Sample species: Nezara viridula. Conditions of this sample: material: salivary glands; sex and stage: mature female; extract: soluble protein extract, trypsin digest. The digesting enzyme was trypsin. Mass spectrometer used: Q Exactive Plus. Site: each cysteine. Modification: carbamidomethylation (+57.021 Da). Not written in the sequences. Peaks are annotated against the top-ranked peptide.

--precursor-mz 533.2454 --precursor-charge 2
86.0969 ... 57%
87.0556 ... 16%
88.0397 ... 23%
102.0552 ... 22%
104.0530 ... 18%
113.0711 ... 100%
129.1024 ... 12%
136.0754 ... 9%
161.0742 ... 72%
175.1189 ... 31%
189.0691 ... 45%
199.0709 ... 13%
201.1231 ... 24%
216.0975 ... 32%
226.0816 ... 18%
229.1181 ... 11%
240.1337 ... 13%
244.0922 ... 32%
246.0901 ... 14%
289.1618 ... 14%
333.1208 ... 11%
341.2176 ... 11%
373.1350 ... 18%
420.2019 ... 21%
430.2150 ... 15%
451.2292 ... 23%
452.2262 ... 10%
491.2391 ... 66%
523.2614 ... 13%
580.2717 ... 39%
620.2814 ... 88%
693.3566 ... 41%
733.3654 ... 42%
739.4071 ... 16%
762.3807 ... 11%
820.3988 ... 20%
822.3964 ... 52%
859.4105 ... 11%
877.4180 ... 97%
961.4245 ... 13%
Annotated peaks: 86.0969 [imm L/I], 87.0556 [imm N], 102.0552 [imm E], 104.0530 [imm M], 161.0742 [a2], 175.1189 [y1], 189.0691 [b2], 201.1231 [internal SL], 246.0901 [b3], 289.1618 [y2], 333.1208 [b4], 420.2019 [y3], 491.2391 [y4], 620.2814 [y5], 733.3654 [y6], 820.3988 [y7], 859.4105 [y8-H2O], 877.4180 [y8]
Sequences that fit:
  GMGSLEAMNR: 99%
Neutral mass: 1064.476 Da
Order not fixed by the main ion series: G1-M2